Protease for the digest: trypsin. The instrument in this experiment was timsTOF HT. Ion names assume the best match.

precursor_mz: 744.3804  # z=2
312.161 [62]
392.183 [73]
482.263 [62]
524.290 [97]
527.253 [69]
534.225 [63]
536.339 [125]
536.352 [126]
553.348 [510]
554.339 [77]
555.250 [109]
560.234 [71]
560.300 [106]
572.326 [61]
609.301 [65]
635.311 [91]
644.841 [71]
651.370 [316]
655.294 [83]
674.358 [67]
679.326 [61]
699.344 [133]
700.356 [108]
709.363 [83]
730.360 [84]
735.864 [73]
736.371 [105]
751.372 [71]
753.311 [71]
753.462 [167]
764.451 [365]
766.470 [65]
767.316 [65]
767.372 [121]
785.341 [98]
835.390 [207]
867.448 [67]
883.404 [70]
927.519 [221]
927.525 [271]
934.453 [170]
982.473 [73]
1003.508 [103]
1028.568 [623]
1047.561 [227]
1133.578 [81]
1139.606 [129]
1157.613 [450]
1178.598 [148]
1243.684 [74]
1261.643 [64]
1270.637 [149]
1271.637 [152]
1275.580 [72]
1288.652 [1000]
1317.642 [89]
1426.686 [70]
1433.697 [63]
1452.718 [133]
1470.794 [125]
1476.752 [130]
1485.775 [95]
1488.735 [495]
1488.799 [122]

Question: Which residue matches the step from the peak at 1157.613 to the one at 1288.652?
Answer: Subtraction gives 131.039, which matches the residue mass of methionine (M) (131.040).

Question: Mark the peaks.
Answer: 536.339 (y4) | 651.370 (y5 +D) | 764.451 (y6 +I) | 927.519 (y7 +Y) | 1028.568 (y8 +T) | 1157.613 (y9 +E) | 1288.652 (y10 +M) | 1139.606 (y9-H2O) | 1270.637 (y10-H2O) | 1271.637 (y10-NH3) | 700.356 (y11-NH3 2+) | 735.864 (prec-NH3 2+) | 392.183 (internal YID) | 555.250 (internal YIDY) | 736.371 (prec-NH3 2+ 13C)

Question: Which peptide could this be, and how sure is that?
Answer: {"AQMETYIDYILK": 0.99}